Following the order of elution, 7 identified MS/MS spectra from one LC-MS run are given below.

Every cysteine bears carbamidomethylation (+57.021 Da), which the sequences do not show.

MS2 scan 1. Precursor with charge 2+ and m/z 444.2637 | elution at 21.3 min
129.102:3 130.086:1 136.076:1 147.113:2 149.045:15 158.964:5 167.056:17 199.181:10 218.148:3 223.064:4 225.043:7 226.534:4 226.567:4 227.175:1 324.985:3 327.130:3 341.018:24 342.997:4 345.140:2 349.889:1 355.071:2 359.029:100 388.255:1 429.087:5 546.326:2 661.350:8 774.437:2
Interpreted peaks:
147.11	y1+ +K
218.15	y2+ +A
388.26	y4+ +AV
546.33	y6+ +GT
661.35	y7+ +D
774.44	y8+ +I
227.18	b2+ +II
129.10	y1-H2O+
130.09	y1-NH3+
199.18	a2+
Call: IIDGTAVAK
ID confidence: 0.90

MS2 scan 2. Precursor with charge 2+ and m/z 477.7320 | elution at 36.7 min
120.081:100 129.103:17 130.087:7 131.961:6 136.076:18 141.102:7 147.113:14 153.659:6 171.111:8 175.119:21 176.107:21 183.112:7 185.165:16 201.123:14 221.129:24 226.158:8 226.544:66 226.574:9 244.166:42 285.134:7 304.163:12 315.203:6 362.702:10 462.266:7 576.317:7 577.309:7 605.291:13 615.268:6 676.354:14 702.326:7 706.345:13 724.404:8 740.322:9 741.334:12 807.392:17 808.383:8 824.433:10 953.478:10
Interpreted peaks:
147.11	y1+ +K
244.17	y2+ +P
315.20	y3+ +A
462.27	y4+ +F
577.31	y5+ +D
706.35	y6+ +E
807.39	y7+ +T
129.10	y1-H2O+
130.09	y1-NH3+
226.16	y2-H2O+
221.13	a2+
120.08	imm F
Call: FTEDFAPK
ID confidence: 0.99

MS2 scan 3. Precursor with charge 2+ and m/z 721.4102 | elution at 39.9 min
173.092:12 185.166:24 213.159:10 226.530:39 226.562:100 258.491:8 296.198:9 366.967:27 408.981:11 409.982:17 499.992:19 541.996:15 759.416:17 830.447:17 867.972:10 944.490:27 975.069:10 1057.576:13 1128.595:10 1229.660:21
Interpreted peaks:
759.42	y7+
830.45	y8+ +A
944.49	y9+ +N
1057.58	y10+ +L
1229.66	y12+ +TA
213.16	b2+ +IV
296.20	b3-H2O+
185.17	a2+
Call: IVTALNAQQATGVR
ID confidence: 0.90

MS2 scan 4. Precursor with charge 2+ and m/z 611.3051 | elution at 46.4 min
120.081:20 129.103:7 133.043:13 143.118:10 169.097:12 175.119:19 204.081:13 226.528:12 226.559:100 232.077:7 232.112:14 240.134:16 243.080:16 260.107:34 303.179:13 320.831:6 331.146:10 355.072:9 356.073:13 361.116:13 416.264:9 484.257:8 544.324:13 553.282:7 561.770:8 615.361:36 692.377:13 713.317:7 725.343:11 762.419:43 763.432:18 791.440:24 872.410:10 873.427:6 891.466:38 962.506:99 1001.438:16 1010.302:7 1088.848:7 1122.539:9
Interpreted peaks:
175.12	y1+ +R
303.18	y3+ +GA
416.26	y4+ +L
544.32	y5+ +Q
615.36	y6+ +A
762.42	y7+ +F
891.47	y8+ +E
962.51	y9+ +A
1122.54	y10+ +C
561.77	y10++
260.11	b2+ +VC
331.15	b3+ +A
232.11	a2+
204.08	CA-CO internal
232.08	CA internal
361.12	CAE internal
120.08	imm F
133.04	imm C(cam)
Call: VCAEFAQLGAR
ID confidence: 0.99

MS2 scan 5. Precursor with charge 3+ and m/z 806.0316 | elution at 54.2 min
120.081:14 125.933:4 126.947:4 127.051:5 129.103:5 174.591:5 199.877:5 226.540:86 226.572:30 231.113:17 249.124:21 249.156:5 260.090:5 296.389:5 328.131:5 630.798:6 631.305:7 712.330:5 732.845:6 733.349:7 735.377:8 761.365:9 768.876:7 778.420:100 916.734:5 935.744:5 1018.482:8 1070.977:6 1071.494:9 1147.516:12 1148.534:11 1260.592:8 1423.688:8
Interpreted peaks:
1018.48	y8+
1147.52	y9+ +E
1260.59	y10+ +L
630.80	y10++
1423.69	y11+ +Y
712.33	y11++
768.88	y12++ +L
249.12	a2+
120.08	imm F
631.31	y10++ M+1
Call: EFSGDNTELYLEEKEEEAQR
ID confidence: 0.90

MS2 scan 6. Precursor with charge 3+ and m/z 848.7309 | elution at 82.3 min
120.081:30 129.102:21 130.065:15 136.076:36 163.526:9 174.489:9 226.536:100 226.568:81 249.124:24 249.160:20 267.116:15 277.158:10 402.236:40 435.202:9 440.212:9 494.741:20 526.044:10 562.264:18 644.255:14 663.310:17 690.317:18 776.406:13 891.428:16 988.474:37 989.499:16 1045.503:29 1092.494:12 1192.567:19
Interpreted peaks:
402.24	y4+
562.26	y5+ +C
663.31	y6+ +T
776.41	y7+ +L
891.43	y8+ +D
988.47	y9+ +P
494.74	y9++
1045.50	y10+ +G
1192.57	y11+ +F
1092.49	b9+
129.10	y1-H2O+
690.32	b6-H2O+
249.12	a2+
120.08	imm F
Call: EFSDKTPWTIM[+15.9949]FGPDLTCPGTK
ID confidence: 0.90

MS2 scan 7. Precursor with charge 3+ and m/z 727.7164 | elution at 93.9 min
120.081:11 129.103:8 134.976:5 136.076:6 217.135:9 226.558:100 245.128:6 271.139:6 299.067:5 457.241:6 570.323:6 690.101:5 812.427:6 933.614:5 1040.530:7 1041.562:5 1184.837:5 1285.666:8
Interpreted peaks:
457.24	y3+ +YFK
570.32	y4+ +I
812.43	y6+ +NQ
1040.53	y8+ +LD
271.14	b4+
129.10	y1-H2O+
120.08	imm F
136.08	imm Y
Call: AAGAAQSLVQPFLDNQIYFK
ID confidence: 0.90

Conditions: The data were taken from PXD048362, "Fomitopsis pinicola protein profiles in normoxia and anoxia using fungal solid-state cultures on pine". The sample was taken from Fomitopsis pinicola. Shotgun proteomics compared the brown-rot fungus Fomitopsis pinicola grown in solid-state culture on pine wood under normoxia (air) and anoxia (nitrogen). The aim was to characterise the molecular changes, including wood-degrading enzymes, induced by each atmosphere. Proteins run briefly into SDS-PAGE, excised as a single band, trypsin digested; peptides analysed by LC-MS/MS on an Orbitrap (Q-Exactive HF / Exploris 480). The digesting enzyme was trypsin. The mass spectrometer was Orbitrap Exploris 480.